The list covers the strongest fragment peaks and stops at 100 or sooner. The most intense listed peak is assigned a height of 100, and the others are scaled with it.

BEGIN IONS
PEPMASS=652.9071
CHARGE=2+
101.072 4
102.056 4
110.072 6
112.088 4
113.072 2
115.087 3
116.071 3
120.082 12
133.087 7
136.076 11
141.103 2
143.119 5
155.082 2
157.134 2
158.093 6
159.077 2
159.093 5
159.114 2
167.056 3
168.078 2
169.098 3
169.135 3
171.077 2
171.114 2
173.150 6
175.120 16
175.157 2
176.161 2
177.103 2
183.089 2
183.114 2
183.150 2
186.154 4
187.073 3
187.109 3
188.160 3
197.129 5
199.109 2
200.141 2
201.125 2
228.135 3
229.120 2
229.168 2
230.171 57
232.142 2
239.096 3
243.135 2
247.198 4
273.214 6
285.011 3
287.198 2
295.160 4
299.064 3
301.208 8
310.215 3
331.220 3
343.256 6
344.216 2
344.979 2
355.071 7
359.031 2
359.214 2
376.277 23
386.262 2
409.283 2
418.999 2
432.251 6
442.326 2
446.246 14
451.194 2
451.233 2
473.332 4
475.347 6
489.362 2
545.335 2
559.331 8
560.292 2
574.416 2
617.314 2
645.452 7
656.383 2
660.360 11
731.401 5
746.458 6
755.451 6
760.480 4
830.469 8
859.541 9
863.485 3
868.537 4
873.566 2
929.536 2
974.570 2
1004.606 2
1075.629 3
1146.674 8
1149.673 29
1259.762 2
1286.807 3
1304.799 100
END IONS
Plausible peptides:
- (tmt)-AMIDAVVK(tmt) (prob. 0.99)
Modifications: a TMT 6/10/11-plex tag on the N-terminus and a TMT 6/10/11-plex tag on K8; Chemical formula: C53[13C]8H107N11[15N]2O15S; Monoisotopic mass: 1303.7939 Da; Explained intensity: 26%; Bond coverage: 7 of 7; Protein: Probable extra-cytoplasmic solute receptor,putative component of transport system, tripartite tricarboxylate transport (TTT) family (H16_A3718, Q0K5E7); Position in protein: 267-274; Taxon: Cupriavidus necator; Stretches of unproven order: none
Ion assignments:
cleaved tag 230.171
a1+ 273.214
b1+ 301.208
y1+ 376.277
b2+ 432.251
y2+ 475.347
b3+ 545.335
y3+ 574.416
y4+ 645.452
b4+ 660.360
b5+ 731.401
y5+ 760.480
b6+ 830.469
y6+ 873.566
b7+ 929.536
y7+ 1004.606

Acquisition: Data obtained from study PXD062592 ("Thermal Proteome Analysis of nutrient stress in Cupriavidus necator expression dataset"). The biological material was derived from Cupriavidus necator H16. Experimental condition: strain: H16; material: cells. Proteolysis: trypsin. For these measurements the instrument was Q Exactive. Multiply charged fragments may be listed at their singly charged m/z, since the data were charge-deconvoluted.